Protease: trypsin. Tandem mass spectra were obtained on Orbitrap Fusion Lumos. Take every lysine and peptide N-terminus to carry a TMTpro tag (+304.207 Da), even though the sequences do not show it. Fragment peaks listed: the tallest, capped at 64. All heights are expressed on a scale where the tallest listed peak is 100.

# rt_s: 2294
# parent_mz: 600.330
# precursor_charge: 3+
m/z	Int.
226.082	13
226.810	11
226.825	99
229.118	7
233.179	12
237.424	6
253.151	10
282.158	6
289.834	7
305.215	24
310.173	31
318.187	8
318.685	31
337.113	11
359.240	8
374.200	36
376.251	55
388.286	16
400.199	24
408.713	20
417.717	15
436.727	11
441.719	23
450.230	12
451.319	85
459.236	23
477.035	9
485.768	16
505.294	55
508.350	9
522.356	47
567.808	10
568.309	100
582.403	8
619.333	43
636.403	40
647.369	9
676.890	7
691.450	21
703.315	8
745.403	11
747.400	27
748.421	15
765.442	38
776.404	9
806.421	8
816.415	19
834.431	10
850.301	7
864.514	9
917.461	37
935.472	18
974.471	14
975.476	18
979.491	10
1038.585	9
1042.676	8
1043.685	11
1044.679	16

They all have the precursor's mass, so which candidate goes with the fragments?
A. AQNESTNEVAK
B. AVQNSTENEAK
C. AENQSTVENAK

Option C.

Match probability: 0.99
Peaks accounted for:
* 451.319 = y1
* 505.294 = b2
* 376.251 = b1
* 522.356 = y2
* 619.333 = b3
* 636.403 = y3
* 765.442 = y4
* 917.461 = b6-H2O
* 747.400 = b4
* 305.215 = tag ion
* 816.415 = b5-H2O
* 935.472 = b6
* 748.421 = y4-NH3
* 834.431 = b5
* 864.514 = y5